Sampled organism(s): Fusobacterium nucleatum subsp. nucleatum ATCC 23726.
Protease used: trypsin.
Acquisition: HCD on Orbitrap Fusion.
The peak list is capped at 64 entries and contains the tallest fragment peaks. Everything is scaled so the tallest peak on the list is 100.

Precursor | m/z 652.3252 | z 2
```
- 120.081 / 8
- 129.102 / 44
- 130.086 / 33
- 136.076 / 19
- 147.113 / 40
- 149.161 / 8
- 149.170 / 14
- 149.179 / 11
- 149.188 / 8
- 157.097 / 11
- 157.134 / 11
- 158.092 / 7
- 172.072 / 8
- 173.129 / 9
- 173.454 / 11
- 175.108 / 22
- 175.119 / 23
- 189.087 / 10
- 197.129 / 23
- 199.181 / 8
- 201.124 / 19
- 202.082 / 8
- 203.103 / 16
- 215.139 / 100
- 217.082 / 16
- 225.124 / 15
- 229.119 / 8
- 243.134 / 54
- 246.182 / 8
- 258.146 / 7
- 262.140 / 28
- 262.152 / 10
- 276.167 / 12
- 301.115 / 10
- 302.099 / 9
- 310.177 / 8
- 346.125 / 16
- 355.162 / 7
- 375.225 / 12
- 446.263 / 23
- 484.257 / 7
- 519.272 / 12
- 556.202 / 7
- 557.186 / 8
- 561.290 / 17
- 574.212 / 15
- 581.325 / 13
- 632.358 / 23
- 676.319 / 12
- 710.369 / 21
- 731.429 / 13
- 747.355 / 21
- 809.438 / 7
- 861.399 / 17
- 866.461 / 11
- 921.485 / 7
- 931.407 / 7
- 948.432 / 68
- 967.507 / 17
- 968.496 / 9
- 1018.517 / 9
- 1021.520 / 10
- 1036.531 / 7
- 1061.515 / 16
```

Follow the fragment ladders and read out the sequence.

The precursor m/z of 652.3252 at charge 2+ translates to a neutral mass of 1302.636 Da.

From a start of water plus a proton (19.018), the y ions read from the C-terminal end:
y1 147.113: +128.095 = K
y2 262.140: +115.027 = D
y3 375.225: +113.085 = L/I
y4 446.263: +71.038 = A
y5 561.290: +115.027 = D
y6 676.319: +115.029 = perhaps D
y7 747.355: +71.036 = A
y8 861.399: +114.044 = N
y9 948.432: +87.033 = S
y10 1061.515: +113.083 = L/I
MH+ - last y ion: 242.13 = a mass that would fit E + L/I, or K + N

What the steps support is [gap 242.13]LSNA[gap 115.029]DALDK; they leave the rest open. L is written for L/I.

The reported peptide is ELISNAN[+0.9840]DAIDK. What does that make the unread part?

The gap of 242.13 is EL, calculated 242.127.
The gap of 115.029 is N[+0.9840], calculated 115.027.
The peptide's calculated mass is 1302.630 Da.

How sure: very strong, 99%
Labelled peaks: y1 147.113; y2 262.140; y3 375.225; y4 446.263; y5 561.290; y6 676.319; y7 747.355; y8 861.399; y9 948.432; y10 1061.515; b2 243.134; y1-H2O 129.102; y1-NH3 130.086; y9-NH3 931.407; b2-H2O 225.124; a2 215.139; internal-IS-CO 173.129; internal-IS 201.124; internal-SN 202.082; internal-ID 229.119; internal-NAN[+0.9840] 301.115; internal-AN[+0.9840]D 302.099